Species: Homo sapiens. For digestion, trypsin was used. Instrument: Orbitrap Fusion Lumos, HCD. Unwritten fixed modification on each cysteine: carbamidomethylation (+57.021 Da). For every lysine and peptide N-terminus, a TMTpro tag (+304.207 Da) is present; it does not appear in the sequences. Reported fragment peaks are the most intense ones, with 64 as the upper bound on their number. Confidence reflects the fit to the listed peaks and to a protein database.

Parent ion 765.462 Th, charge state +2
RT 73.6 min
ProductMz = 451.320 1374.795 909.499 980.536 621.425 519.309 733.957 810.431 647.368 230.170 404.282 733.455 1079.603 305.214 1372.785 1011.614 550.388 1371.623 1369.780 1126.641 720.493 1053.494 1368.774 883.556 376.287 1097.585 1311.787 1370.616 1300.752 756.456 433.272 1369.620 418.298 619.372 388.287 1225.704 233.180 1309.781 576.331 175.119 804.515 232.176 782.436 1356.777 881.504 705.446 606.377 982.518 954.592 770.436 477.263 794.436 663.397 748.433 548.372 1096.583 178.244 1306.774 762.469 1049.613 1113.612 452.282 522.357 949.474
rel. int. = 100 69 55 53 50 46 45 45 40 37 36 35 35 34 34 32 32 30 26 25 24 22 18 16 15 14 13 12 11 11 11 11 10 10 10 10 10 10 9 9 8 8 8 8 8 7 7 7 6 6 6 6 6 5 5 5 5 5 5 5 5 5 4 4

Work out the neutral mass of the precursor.
Applying (m/z − 1.00728) × 2 yields 1528.909 Da.

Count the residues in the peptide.
It has 9 residues.

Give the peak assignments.
451.320	y1
550.388	y2
621.425	y3
720.493	y4
883.556	y5
954.592	y6
1011.614	y7
1126.641	y8
404.282	b1
519.309	b2
576.331	b3
647.368	b4
810.431	b5
909.499	b6
980.536	b7
1079.603	b8
376.287	a1
619.372	a4
782.436	a5
881.504	a6
756.456	parent-H2O 2+
305.214	tag ion

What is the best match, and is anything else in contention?
VDGAYVAVK - almost certain, 99%
Likely co-fragmented peptide: LTSVVM[Oxidation]EK, charge 2, m/z 765.96; its peaks: b3 606.377, b4 705.446, b5 804.515, y7 1113.612